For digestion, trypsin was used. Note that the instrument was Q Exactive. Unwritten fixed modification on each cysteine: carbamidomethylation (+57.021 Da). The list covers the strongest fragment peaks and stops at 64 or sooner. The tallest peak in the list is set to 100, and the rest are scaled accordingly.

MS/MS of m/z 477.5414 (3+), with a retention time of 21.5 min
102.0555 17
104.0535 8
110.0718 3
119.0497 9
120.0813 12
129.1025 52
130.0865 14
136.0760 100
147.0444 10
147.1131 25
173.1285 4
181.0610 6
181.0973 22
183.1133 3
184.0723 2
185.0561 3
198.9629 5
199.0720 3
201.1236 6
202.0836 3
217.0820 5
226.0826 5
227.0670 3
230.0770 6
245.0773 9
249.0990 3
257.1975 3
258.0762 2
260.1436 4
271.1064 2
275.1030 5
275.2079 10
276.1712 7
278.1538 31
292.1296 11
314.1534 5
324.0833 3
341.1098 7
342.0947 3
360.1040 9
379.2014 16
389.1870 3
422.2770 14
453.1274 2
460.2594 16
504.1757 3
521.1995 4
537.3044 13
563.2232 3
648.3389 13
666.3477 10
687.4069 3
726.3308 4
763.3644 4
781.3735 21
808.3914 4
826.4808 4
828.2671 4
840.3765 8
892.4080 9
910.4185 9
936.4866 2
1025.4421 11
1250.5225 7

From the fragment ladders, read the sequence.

Precursor m/z 477.5414 at 3+ works out to 1429.602 Da neutral mass.

Beginning at water plus a proton (19.018), read the y ions from the C-terminus:
y1 147.1131: +128.0953 = K
y2 275.2079: +128.0948 = K
y3 422.2770: +147.0691 = F
y4 537.3044: +115.0274 = D
y5 666.3477: +129.0433 = E
y6 781.3735: +115.0258 = D
y7 910.4185: +129.0450 = E
y8 1025.4421: +115.0236 = D
From the last y ion to the intact peptide (MH+): 405.17 = an unassigned stretch

b series from the N-terminal end, starting value H+ (1.007):
b2 292.1296: +291.1223 = maybe Q + Y; order not shown
b4 521.1995: +229.0699 = maybe D + N; order not shown

Given the precursor mass, the b ion at 292.1296 and the y ion at 1025.4421 break bonds that are 114.05 apart: N

So far the sequence reads [291.1223]NDEDEDFKK, with masses in place of the unread parts.

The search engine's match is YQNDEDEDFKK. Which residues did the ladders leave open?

Gap 291.1223 -> YQ (291.122)
The peptide's calculated mass is 1429.600 Da.

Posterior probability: 0.99
Marked peaks:
147.1131,y1
275.2079,y2
422.2770,y3
537.3044,y4
666.3477,y5
781.3735,y6
910.4185,y7
1025.4421,y8
292.1296,b2
521.1995,b4
129.1025,y1-H2O
130.0865,y1-NH3
257.1975,y2-H2O
648.3389,y5-H2O
763.3644,y6-H2O
892.4080,y7-H2O
1250.5225,y10-NH3
275.1030,b2-NH3
504.1757,b4-NH3
202.0836,internal-ND-CO
217.0820,internal-DE-CO
227.0670,internal-DE-H2O
230.0770,internal-ND
245.0773,internal-DE
276.1712,internal-FK
342.0947,internal-DED-H2O
360.1040,internal-DED
102.0555,Imm-E
120.0813,Imm-F
136.0760,Imm-Y